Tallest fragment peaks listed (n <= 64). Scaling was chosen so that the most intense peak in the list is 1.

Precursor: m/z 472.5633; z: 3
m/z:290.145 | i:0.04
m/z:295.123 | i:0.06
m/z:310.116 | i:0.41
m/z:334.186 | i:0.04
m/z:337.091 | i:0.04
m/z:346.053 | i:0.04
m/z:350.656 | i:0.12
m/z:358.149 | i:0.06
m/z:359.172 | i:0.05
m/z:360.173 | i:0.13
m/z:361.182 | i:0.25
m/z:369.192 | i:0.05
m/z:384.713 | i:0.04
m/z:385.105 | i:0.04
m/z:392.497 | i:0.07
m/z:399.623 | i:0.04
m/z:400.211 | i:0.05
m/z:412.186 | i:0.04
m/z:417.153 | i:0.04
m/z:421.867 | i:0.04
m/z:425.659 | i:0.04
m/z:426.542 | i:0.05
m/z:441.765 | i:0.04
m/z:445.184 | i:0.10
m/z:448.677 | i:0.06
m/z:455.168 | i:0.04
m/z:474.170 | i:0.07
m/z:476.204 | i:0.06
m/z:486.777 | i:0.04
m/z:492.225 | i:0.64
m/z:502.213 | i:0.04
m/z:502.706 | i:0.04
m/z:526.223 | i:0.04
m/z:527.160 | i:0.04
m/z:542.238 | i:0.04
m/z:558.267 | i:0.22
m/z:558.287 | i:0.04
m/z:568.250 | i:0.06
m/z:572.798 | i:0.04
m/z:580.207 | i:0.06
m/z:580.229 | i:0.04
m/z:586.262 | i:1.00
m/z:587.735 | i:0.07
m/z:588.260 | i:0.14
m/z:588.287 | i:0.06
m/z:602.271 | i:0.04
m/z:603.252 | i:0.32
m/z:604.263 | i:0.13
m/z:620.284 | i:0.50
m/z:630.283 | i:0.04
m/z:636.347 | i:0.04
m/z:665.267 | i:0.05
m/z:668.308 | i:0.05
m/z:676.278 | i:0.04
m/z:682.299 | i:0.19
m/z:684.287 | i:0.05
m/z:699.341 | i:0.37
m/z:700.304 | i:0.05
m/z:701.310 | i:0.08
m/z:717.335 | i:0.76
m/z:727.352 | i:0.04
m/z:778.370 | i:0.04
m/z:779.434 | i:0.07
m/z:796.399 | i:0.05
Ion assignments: {"290.145": "y2 +DR", "361.182": "y3 +A", "492.225": "y4 +M", "620.284": "y5 +Q", "717.335": "y6 +P", "359.172": "y6^2", "310.116": "b3 +N[Deamidated]GH", "586.262": "b5 +YI", "699.341": "b6 +I", "796.399": "b7 +P", "602.271": "y5-18", "603.252": "y5-17", "700.304": "y6-17", "350.656": "y6-17^2", "455.168": "b4-18", "568.250": "b5-18", "558.267": "a5", "358.149": "GHY internal"}
Potential peptides: {"N[Deamidated]GHYIIPQMADR": "very strong, 98%"}
Elemental formula: C61H94N18O19S; Monoisotopic mass: 1414.6663 Da; Precursor error: +1.2 ppm; Explained intensity: 65%; Backbone bonds with an ion: 7 of 11; Protein's organism: Homo sapiens

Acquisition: Organism: Homo sapiens. Sample details: material: cerebral cortex; clinical group: chronic traumatic encephalopathy; extract: sarkosyl-insoluble fraction. The enzyme used for digestion was trypsin. Acquisition was done on timsTOF Pro.